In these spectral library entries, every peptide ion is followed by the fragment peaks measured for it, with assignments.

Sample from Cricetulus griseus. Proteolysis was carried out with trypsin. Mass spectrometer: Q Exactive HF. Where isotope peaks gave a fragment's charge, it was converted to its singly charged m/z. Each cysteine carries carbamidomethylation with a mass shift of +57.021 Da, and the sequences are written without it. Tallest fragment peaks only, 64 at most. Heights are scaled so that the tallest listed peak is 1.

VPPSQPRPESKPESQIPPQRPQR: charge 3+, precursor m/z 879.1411
mass: 169.133, rel: 0.04, annotation: a2
mass: 175.119, rel: 0.05, annotation: y1
mass: 197.128, rel: 0.02, annotation: b2
mass: 400.228, rel: 0.02, annotation: y3
mass: 410.199, rel: 0.01
mass: 446.270, rel: 0.01
mass: 448.254, rel: 0.02
mass: 449.257, rel: 0.06
mass: 509.271, rel: 0.01, annotation: b5
mass: 651.345, rel: 0.04
mass: 704.374, rel: 0.01
mass: 722.394, rel: 0.04
mass: 762.420, rel: 0.01, annotation: b7
mass: 764.405, rel: 0.01, annotation: y6-NH3
mass: 765.390, rel: 0.02
mass: 773.382, rel: 0.02
mass: 781.432, rel: 0.02, annotation: y6
mass: 818.463, rel: 0.02
mass: 824.457, rel: 0.03, annotation: y14++
mass: 836.475, rel: 0.01
mass: 861.468, rel: 0.15, annotation: y7-NH3
mass: 873.145, rel: 0.03, annotation: prec-H2O+++
mass: 873.471, rel: 0.08, annotation: prec-NH3+++
mass: 874.452, rel: 0.01
mass: 988.518, rel: 0.03, annotation: b9
mass: 1055.567, rel: 0.02, annotation: y18-NH3++
mass: 1191.128, rel: 0.01
mass: 1204.656, rel: 0.01
mass: 1206.668, rel: 0.14, annotation: y10
mass: 1220.152, rel: 0.03, annotation: y21++
mass: 1231.163, rel: 0.01, annotation: b22++
mass: 1429.740, rel: 0.06, annotation: b13
mass: 1432.755, rel: 0.02, annotation: y12
mass: 1561.784, rel: 0.02
mass: 1630.847, rel: 0.01, annotation: y14-NH3
mass: 1644.826, rel: 0.01, annotation: b15
mass: 1658.843, rel: 0.09
mass: 1729.907, rel: 0.03
mass: 1739.883, rel: 0.01, annotation: b16-H2O
mass: 1757.919, rel: 0.02, annotation: b16
mass: 1873.989, rel: 0.04, annotation: y16
mass: 2111.106, rel: 0.03
mass: 2127.131, rel: 0.02, annotation: y18
mass: 2236.156, rel: 0.01, annotation: b20
mass: 2238.146, rel: 0.01, annotation: y19-NH3
mass: 2283.158, rel: 0.02
mass: 2342.216, rel: 0.01, annotation: y20
mass: 2379.263, rel: 0.03
mass: 2397.247, rel: 0.01
mass: 2405.268, rel: 0.03
mass: 2422.254, rel: 0.11, annotation: y21-NH3
mass: 2433.282, rel: 0.02
mass: 2439.271, rel: 0.10, annotation: y21
mass: 2462.288, rel: 0.05
mass: 2476.283, rel: 0.03
mass: 2479.313, rel: 0.03
mass: 2494.288, rel: 0.02
mass: 2502.302, rel: 0.01
mass: 2519.309, rel: 0.17, annotation: y22-NH3
mass: 2536.333, rel: 0.22, annotation: y22
mass: 2593.367, rel: 0.02
mass: 2606.378, rel: 0.02
mass: 2618.373, rel: 0.12
mass: 2636.384, rel: 1.00
P(correct): 99%

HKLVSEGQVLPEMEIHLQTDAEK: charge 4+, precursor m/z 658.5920
mass: 147.113, rel: 0.24, annotation: y1
mass: 157.133, rel: 0.11
mass: 175.119, rel: 0.11
mass: 185.129, rel: 0.07
mass: 185.165, rel: 0.09
mass: 186.087, rel: 0.10, annotation: internal GQ
mass: 189.087, rel: 0.08, annotation: internal SE-CO
mass: 199.108, rel: 0.17, annotation: internal PE-CO
mass: 207.113, rel: 0.25
mass: 217.082, rel: 0.13, annotation: internal SE
mass: 221.103, rel: 0.09
mass: 227.102, rel: 0.30, annotation: internal PE
mass: 249.098, rel: 0.22
mass: 251.150, rel: 0.09, annotation: internal IH
mass: 258.144, rel: 0.09, annotation: y2-H2O
mass: 261.090, rel: 0.07, annotation: internal EM
mass: 266.161, rel: 0.08, annotation: b2
mass: 267.109, rel: 0.22
mass: 285.155, rel: 0.08, annotation: internal GQV
mass: 320.135, rel: 0.18
mass: 338.145, rel: 0.25
mass: 347.192, rel: 0.19, annotation: y3
mass: 358.143, rel: 0.14, annotation: internal PEM
mass: 405.223, rel: 0.08
mass: 433.218, rel: 0.13
mass: 478.316, rel: 0.09, annotation: b4
mass: 487.185, rel: 0.26, annotation: internal PEME
mass: 563.265, rel: 0.14, annotation: y5
mass: 572.274, rel: 0.09
mass: 588.312, rel: 0.12
mass: 600.259, rel: 0.09
mass: 674.300, rel: 0.10, annotation: y6-NH3
mass: 691.322, rel: 0.19, annotation: y6
mass: 737.328, rel: 0.16, annotation: internal PEMEIH
mass: 751.432, rel: 0.11
mass: 752.438, rel: 0.14
mass: 768.433, rel: 0.15
mass: 795.359, rel: 0.07
mass: 804.409, rel: 0.35, annotation: y7
mass: 844.434, rel: 0.10
mass: 850.410, rel: 0.08
mass: 861.449, rel: 0.10, annotation: b8-H2O
mass: 862.446, rel: 0.12, annotation: b8-NH3
mass: 865.527, rel: 0.14
mass: 879.468, rel: 0.44, annotation: b8
mass: 933.515, rel: 0.12
mass: 941.471, rel: 0.51, annotation: y8
mass: 950.542, rel: 0.10, annotation: a9
mass: 952.452, rel: 0.11
mass: 969.536, rel: 0.08
mass: 978.540, rel: 0.12, annotation: b9
mass: 978.593, rel: 0.16
mass: 1049.646, rel: 0.29
mass: 1054.551, rel: 0.21, annotation: y9
mass: 1083.493, rel: 0.11
mass: 1137.539, rel: 0.09
mass: 1183.595, rel: 0.13, annotation: y10
mass: 1194.545, rel: 0.14
mass: 1208.671, rel: 0.18
mass: 1250.607, rel: 0.07
mass: 1280.706, rel: 0.15
mass: 1314.631, rel: 0.16, annotation: y11
mass: 1540.731, rel: 1.00, annotation: y13
mass: 1654.806, rel: 0.08
P(correct): 99%